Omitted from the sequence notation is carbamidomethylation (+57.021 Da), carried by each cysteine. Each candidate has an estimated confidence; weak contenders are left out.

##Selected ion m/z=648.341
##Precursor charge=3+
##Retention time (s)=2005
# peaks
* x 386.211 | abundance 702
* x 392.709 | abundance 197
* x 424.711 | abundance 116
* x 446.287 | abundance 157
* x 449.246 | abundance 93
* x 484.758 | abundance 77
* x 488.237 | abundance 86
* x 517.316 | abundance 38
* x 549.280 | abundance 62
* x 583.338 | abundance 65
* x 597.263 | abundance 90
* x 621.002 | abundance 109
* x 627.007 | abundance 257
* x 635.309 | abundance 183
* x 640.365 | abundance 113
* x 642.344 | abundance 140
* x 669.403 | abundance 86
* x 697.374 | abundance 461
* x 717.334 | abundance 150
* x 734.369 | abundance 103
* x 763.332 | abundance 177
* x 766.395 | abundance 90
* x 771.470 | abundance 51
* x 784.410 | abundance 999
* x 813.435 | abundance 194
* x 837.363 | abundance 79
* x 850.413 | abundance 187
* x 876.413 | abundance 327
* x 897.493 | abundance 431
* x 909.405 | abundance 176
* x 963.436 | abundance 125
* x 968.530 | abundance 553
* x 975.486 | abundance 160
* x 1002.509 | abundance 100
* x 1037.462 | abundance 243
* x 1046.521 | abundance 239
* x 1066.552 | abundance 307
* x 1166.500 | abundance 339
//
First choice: M(+15.99)GLSDKDIVALSGGHTLGR
Confidence: 99%
PTMs: oxidation on M1
Molecular formula: C81H139N25O28S
Explained intensity: 57%
Bonds covered: 9 of 18
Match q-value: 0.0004
Residues whose order the peaks leave open: M1-L3, S4-D7, H15-R19
Labelled peaks: 392.709 y8^2 | 449.246 y9^2 | 488.237 b9^2 | 583.338 y5 | 627.007 precursor-CH4SO^3 | 640.365 y6 | 642.344 precursor-H2O^3 | 697.374 y7 | 763.332 b7 | 766.395 y8-H2O | 784.410 y8 | 813.435 y16^2 | 876.413 b8 | 897.493 y9 | 968.530 y10 | 975.486 b9 | 1046.521 b10

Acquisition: Taxonomy: Arabidopsis thaliana. Recorded for this sample: strain: Col-0; time: 2.5 weeks growth; medium: soil, 16 hour photoperiod. Cleaved with trypsin. Which instrument? Q Exactive.